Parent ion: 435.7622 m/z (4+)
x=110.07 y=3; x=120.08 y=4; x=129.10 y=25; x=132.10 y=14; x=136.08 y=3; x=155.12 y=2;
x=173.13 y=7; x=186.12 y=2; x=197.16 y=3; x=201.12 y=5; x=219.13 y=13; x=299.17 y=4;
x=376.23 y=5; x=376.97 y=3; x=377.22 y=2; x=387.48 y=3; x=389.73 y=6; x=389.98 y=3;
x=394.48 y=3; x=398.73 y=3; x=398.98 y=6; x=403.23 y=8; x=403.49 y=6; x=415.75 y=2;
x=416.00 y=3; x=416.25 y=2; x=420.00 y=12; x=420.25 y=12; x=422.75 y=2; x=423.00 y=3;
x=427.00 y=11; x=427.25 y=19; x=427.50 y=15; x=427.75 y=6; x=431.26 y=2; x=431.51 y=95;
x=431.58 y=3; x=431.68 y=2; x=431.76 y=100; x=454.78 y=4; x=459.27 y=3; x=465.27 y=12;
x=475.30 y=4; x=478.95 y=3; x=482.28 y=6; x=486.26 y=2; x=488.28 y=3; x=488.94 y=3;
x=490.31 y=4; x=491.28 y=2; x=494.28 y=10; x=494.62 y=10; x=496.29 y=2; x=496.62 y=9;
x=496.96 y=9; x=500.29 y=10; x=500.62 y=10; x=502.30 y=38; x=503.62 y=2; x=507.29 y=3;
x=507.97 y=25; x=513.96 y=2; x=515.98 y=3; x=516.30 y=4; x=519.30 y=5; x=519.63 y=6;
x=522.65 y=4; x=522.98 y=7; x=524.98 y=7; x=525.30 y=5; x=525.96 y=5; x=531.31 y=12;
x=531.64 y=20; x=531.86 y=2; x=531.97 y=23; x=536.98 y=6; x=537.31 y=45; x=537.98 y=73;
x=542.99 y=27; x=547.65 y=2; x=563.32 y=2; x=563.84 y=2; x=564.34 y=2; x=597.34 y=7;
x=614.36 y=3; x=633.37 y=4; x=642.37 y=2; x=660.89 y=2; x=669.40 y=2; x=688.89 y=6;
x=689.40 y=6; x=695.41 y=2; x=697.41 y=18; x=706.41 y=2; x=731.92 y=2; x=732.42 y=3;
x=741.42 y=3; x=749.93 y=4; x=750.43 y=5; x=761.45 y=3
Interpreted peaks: 132.10 y1, 219.13 y2, 695.41 y6, 490.31 y8++, 563.84 y9++, 376.23 y9+++, 749.93 y12++, 500.29 y12+++, 537.98 y13+++, 614.36 b5, 697.41 b11++, 465.27 b11+++, 761.45 b12++, 507.97 b12+++, 536.98 b13+++, 201.12 y2-H2O, 597.34 b5-NH3, 299.17 b5-NH3++, 688.89 b11-NH3++, 431.26 prec-H2O++++, 431.51 prec-NH3++++, 486.26 internal-IRSE, 120.08 imm. F, 136.08 imm. Y, 431.76 prec-NH3++++ isotope, 500.62 y12+++ isotope, 689.40 b11-NH3++ isotope, 750.43 y12++ isotope
Likeliest peptide: KIRSEFKRKYGKSL
Probability correct: 99%
Theoretical neutral mass: 1739.0206 Da; Matched intensity: 47%; Bond coverage: 8 of 13; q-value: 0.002; Precursor neutral mass: 1739.020 Da; Order not fixed by the main ion series: R3-E5, K7-R8, K9-G11

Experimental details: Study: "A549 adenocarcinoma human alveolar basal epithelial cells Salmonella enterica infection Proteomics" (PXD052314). Species listed for the study: Escherichia coli and Homo sapiens. No protease digestion was performed before the peptides were measured. Tandem mass spectra were obtained on Orbitrap Exploris 480 by means of HCD fragmentation.